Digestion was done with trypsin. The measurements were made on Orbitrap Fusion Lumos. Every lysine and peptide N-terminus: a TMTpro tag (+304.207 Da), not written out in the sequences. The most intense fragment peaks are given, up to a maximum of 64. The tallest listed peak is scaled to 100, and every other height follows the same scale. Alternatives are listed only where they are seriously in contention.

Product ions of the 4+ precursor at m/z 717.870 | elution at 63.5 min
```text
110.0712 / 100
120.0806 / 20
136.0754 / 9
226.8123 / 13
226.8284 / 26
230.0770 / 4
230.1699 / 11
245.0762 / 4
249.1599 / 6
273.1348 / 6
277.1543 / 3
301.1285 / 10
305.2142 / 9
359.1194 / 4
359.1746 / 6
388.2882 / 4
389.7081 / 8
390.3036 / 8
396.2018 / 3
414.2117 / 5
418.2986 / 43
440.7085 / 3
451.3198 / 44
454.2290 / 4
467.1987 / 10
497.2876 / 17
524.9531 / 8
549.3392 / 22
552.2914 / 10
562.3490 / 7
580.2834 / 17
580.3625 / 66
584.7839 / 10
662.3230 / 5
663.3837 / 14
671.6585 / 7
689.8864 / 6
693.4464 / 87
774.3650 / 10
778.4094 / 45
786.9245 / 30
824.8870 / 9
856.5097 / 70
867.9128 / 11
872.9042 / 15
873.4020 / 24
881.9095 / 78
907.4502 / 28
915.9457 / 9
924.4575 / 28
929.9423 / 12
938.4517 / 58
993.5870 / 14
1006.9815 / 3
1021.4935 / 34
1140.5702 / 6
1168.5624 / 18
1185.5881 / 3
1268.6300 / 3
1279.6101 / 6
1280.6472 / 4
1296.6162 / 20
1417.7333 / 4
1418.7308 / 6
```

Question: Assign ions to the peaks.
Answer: y1 +K = 451.3198, y2 +E = 580.3625, y3 +L = 693.4464, y4 +Y = 856.5097, y5²⁺ +H = 497.2876, y9²⁺ = 689.8864, y11²⁺ +HG = 786.9245, y11³⁺ = 524.9531, b1 +I = 418.2986, b2 +M = 549.3392, b3 +N = 663.3837, b4 +D = 778.4094, b5 +E = 907.4502, b6 +N = 1021.4935, b7 +F = 1168.5624, b8 +Q = 1296.6162, b11²⁺ +HGG = 774.3650, b12²⁺ +T = 824.8870, b13²⁺ +N = 881.9095, b14²⁺ +I = 938.4517, b15²⁺ +H = 1006.9815, b15³⁺ = 671.6585, y2-H2O = 562.3490, b13-H2O²⁺ = 872.9042, b13-NH3²⁺ = 873.4020, b14-NH3²⁺ = 929.9423, a1 = 390.3036, a7 = 1140.5702, a8 = 1268.6300, int ND = 230.0770, int DE = 245.0762, int YL-CO = 249.1599, int HY-CO = 273.1348, int YL = 277.1543, int HY = 301.1285, int NDE = 359.1194, int IHY = 414.2117, Imm-H = 110.0712, Imm-F = 120.0806, Imm-Y = 136.0754, cleaved tag = 305.2142

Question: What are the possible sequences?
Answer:
#1 IMNDENFQHGGTNIHYLEK	very strong, 99%

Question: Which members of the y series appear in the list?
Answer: y1, y2, y3, y4, y5, y9 and y11.